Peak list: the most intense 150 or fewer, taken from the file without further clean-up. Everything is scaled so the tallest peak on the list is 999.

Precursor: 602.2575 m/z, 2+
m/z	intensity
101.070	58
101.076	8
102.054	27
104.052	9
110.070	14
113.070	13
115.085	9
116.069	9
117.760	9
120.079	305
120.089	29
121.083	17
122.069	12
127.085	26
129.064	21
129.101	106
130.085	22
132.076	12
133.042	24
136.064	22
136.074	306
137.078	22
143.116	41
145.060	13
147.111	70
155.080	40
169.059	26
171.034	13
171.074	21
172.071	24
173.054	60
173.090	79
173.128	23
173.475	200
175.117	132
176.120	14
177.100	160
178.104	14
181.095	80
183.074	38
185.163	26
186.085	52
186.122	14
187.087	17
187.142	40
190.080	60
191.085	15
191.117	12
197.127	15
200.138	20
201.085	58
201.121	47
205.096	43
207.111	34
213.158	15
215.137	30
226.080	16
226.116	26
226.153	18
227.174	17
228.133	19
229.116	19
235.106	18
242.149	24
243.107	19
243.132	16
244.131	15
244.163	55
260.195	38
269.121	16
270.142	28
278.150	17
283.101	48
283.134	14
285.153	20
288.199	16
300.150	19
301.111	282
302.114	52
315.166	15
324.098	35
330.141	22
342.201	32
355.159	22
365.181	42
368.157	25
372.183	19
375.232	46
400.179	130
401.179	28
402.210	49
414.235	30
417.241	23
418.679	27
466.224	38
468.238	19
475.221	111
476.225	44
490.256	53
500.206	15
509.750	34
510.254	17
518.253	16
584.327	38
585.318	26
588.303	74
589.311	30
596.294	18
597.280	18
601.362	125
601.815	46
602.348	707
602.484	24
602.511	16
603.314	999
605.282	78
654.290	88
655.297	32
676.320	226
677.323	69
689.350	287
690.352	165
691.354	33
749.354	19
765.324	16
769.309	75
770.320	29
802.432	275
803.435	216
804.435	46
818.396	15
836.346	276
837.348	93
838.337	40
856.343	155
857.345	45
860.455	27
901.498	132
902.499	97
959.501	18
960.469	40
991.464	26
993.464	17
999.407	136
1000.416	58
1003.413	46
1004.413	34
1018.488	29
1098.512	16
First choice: EAFSDGMTSMK [99%]
Mods: none
Calculated monoisotopic mass: 1202.4948 Da
Taxon: Labeo rohita
Neutral mass: 1202.500 Da
Order not shown by the fragments: E1-A2, G6-M7
Fragment matches: 147.111 (y1); 278.150 (y2); 365.181 (y3); 466.224 (y4); 654.290 (y6); 769.309 (y7); 856.343 (y8); 1003.413 (y9); 201.085 (b2); 129.101 (y1-H2O); 130.085 (y1-NH3); 838.337 (y8-H2O); 183.074 (b2-H2O); 330.141 (b3-H2O); 102.054 (a1); 173.090 (a2); 104.052 (imm M); 120.079 (imm F); 121.083 (imm F 13C); 655.297 (y6 13C); 857.345 (y8 13C); 1004.413 (y9 13C)

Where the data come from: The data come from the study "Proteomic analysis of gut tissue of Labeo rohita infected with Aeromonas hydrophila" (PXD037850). The sample analysed here came from Labeo rohita. Sample conditions: material: intestine tissue; treatment: vehicle (PBS injection); time: 48 hours post infection. Enzyme used for proteolysis: trypsin. Instrument and fragmentation method: Orbitrap Fusion, HCD.